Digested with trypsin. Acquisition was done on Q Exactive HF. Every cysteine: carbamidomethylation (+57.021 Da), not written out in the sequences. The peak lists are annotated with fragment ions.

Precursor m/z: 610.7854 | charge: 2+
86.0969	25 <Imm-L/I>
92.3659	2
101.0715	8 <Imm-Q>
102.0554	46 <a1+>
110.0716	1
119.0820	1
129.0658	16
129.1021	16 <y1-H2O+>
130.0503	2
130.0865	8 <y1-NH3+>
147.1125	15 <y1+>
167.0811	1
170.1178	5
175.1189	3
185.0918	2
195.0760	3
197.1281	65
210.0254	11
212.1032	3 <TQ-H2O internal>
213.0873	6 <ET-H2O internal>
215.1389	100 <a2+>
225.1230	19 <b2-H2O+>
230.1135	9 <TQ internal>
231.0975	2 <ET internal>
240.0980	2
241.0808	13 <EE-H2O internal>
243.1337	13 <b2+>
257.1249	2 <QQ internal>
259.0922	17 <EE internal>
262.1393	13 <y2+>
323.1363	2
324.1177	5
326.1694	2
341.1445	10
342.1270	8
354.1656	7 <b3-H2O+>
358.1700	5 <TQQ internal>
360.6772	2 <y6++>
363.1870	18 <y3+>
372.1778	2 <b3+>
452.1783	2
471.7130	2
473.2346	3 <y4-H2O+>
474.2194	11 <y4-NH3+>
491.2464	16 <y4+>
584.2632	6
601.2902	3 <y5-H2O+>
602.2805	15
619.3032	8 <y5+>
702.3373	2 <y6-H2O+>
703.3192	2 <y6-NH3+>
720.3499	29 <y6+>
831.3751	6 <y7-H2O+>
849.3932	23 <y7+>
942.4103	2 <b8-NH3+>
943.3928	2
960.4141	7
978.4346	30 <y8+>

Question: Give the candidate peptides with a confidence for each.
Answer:
* EIEETQQTDK, 0.99

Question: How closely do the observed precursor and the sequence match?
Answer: The error is -0.5 ppm relative to the theoretical m/z of 610.7857.

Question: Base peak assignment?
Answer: Ion: a2+. m/z: 215.1389. Corresponds to the first 2 residues (EI), charge 1+, minus CO.